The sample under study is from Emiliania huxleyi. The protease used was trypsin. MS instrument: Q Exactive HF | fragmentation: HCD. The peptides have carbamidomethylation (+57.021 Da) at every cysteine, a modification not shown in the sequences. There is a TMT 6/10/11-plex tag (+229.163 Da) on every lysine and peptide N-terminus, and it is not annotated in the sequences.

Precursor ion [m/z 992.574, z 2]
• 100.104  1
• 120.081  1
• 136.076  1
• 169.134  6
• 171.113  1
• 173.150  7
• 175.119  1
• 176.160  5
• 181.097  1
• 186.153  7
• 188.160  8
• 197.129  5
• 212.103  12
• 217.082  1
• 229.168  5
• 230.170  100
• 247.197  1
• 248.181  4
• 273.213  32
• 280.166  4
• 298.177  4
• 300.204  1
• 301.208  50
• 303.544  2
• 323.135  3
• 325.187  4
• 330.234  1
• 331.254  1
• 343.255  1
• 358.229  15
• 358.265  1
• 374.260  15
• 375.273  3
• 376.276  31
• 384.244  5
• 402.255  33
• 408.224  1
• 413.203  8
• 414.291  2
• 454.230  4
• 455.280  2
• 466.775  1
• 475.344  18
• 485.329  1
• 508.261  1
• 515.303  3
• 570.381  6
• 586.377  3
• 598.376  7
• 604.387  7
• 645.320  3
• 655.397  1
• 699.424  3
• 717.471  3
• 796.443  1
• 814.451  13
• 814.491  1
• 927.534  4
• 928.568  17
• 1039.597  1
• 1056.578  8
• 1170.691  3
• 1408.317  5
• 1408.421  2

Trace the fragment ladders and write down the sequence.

Converting the precursor at m/z 992.574 (2+) to neutral mass gives 1983.133 Da.

y ladder from the C-terminus, baseline water + proton = 19.018:
y1 376.276: +357.258 = K(+229.16)
y2 475.344: +99.068 = V
y3 604.387: +129.043 = E
y4 717.471: +113.084 = L/I
y6 928.568: +211.097 = maybe N + P; order not shown
y8 1170.691: +242.123 = maybe E + L/I; order not shown
Last y -> MH+ (whole peptide): 813.45 = a stretch of undetermined residues

b-ion series, N-terminus onward, starting at 1.007 (a proton):
b1 301.208: +300.201 = A with the terminal +229.16
b2 402.255: +101.047 = T
b4 598.376: +196.121 = maybe P + V; order not shown
b5 699.424: +101.048 = T
b6 814.451: +115.027 = D
b7 927.534: +113.083 = L/I
b8 1056.578: +129.044 = E

The steps fix AT[196.121]TDLE[211.097]LEVK, where a mass stands for residues that they leave open. L is written for L/I.

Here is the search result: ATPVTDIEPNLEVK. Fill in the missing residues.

Gap 196.121 -> PV (196.121)
Gap 211.097 -> PN (211.096)
The peptide's calculated mass is 1983.129 Da.

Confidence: 0.99
Fragment matches:
mz,ion
376.276,y1
475.344,y2
604.387,y3
717.471,y4
928.568,y6
1170.691,y8
301.208,b1
402.255,b2
598.376,b4
699.424,b5
814.451,b6
927.534,b7
1056.578,b8
358.265,y1-H2O
586.377,y3-H2O
814.491,y5-NH3
1039.597,y7-H2O
384.244,b2-H2O
796.443,b6-H2O
273.213,a1
374.260,a2
570.381,a4
169.134,internal PV-CO
197.129,internal PV
212.103,internal PN
217.082,internal TD
280.166,internal TPV-H2O
298.177,internal TPV
325.187,internal PNL
413.203,internal PVTD
454.230,internal IEPN
230.170,whole tag